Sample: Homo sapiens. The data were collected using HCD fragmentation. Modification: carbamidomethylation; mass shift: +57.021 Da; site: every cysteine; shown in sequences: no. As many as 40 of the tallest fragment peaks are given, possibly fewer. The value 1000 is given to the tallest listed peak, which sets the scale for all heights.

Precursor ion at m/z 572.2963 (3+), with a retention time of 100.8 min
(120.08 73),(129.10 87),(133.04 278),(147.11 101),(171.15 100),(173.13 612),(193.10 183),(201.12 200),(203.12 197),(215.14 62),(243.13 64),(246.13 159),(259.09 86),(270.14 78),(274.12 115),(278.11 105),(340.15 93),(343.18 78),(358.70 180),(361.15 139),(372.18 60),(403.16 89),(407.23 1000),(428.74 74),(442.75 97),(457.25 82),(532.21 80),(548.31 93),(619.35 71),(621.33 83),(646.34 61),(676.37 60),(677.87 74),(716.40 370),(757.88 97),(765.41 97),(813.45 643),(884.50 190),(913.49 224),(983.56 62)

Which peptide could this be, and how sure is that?
SLCLEEVAPPASGTRK
P(correct): 0.99

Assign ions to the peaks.
129.10 = y1-H2O; 133.04 = imm. C(cam); 147.11 = y1; 173.13 = a2; 201.12 = b2; 215.14 = internal-LE-CO; 243.13 = internal-LE; 246.13 = internal-LC-CO; 259.09 = internal-EE; 274.12 = internal-LC; 358.70 = y7(2+); 361.15 = b3; 372.18 = internal-LEE; 403.16 = internal-CLE; 407.23 = y8(2+); 442.75 = y9(2+); 532.21 = internal-CLEE; 548.31 = y5; 619.35 = y6; 621.33 = y12(2+); 677.87 = y13(2+); 716.40 = y7; 757.88 = y14(2+); 813.45 = y8; 884.50 = y9; 983.56 = y10

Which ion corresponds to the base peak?
The identity of the m/z 407.23 peak is y8(2+): the last 8 residues (PPASGTRK), charge 2+.

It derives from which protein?
Endophilin-B2 (SH3GLB2, Q9NR46), residues 324 to 339.

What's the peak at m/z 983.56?
m/z 983.56 represents y10, namely the last 10 residues (VAPPASGTRK), charge 1+.